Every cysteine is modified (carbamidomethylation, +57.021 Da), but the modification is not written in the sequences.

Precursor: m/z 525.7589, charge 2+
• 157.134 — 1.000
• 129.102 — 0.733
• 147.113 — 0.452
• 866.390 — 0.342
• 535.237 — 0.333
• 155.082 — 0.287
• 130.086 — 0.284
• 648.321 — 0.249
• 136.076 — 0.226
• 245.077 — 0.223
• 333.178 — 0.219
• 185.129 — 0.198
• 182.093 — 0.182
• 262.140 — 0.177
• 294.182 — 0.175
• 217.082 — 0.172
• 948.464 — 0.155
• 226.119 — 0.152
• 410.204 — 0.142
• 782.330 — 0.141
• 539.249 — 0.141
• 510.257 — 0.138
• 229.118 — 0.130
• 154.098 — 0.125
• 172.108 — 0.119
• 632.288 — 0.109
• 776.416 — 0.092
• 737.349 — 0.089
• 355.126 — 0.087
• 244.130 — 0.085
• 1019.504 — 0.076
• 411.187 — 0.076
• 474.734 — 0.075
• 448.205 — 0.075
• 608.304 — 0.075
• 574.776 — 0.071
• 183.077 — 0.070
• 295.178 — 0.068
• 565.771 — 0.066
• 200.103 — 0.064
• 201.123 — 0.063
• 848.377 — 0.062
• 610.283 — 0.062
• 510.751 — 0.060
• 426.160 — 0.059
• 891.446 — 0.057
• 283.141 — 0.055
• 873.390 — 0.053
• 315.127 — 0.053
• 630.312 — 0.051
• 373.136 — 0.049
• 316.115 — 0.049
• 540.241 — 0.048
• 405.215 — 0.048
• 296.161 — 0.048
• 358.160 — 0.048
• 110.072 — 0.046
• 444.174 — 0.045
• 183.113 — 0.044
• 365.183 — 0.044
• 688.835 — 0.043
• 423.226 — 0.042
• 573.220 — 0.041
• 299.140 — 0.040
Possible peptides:
1. AIEENAEFK - 99%
PTMs: none
Calculated monoisotopic mass: 1049.5029 Da
Error: +0.3 ppm
Cleavages seen: 6 of 8
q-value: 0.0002
Observed mass: 1049.503 Da
Peaks accounted for: 147.113 y1; 294.182 y2; 423.226 y3; 608.304 y5; 737.349 y6; 866.390 y7; 185.129 b2; 129.102 y1-H2O; 130.086 y1-NH3; 405.215 y3-H2O; 848.377 y7-H2O; 296.161 b3-H2O; 539.249 b5-H2O; 610.283 b6-H2O; 157.134 a2; 355.126 internal EEN-H2O; 373.136 internal EEN; 444.174 internal EENA
Likely also present: QALDEAGDKLSDADK (3+), giving 200.103 b2; 262.140 y2; 333.178 y3; 448.205 y4; 535.237 y5; 648.321 y6; 776.416 y7; 891.446 y8; 948.464 y9; 1019.504 y10

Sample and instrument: In terms of species, the sample is from Bombyx mori. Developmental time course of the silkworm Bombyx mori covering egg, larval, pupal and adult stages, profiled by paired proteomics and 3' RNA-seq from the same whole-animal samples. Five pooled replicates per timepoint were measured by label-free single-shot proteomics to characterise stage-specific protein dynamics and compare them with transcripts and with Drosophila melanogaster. Sample conditions: material: whole animal; time: egg, freshly laid (white); stage: egg. Protease for the digest: trypsin. Instrument: Orbitrap Exploris 480; fragmentation: HCD.